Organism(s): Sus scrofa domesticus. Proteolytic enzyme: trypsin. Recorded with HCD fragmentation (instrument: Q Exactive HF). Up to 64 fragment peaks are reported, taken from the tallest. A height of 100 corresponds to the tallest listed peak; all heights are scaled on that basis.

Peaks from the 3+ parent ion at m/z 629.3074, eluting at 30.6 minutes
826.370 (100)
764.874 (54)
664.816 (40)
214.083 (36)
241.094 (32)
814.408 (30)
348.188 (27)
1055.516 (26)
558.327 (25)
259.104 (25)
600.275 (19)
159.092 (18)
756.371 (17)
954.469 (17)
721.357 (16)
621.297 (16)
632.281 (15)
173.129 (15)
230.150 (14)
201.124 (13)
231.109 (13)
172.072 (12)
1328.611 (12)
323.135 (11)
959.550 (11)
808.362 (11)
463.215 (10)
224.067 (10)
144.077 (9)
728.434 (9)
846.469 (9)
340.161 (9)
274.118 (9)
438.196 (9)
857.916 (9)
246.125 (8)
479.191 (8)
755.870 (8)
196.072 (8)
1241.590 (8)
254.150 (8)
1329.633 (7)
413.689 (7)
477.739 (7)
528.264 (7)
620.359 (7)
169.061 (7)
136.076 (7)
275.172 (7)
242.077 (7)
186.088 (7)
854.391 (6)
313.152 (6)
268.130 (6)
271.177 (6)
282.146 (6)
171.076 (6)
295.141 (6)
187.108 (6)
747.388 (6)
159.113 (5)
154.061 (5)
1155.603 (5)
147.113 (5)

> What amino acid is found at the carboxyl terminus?
K (lysine).

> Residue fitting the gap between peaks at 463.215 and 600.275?
The step is 137.060; histidine (H) has residue mass 137.059 and matches it.

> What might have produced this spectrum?
* (cam)-NSVSLSWTKPEHDGGSK (prob. 85%)
* another sequence or form (prob. 15%)

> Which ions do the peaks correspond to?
{"147.113": "y1", "348.188": "y4", "463.215": "y5", "600.275": "y6", "826.370": "y8", "413.689": "y8²⁺", "954.469": "y9", "477.739": "y9²⁺", "1055.516": "y10", "528.264": "y10²⁺", "1241.590": "y11", "621.297": "y11²⁺", "664.816": "y12²⁺", "721.357": "y13²⁺", "764.874": "y14²⁺", "814.408": "y15²⁺", "172.072": "b1", "259.104": "b2", "808.362": "y8-H2O", "755.870": "y14-H2O²⁺", "241.094": "b2-H2O", "242.077": "b2-NH3", "340.161": "b3-H2O", "144.077": "a1", "231.109": "a2", "159.113": "internal SV-CO", "173.129": "internal SL-CO", "187.108": "internal SV", "201.124": "internal SL", "230.150": "internal TK", "246.125": "internal SW-CO", "274.118": "internal SW", "479.191": "internal PEHD", "159.092": "imm W"}

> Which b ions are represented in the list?
b1 and b2.

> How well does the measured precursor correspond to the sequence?
The m/z calculates to 629.3061, so the error is +2.0 ppm.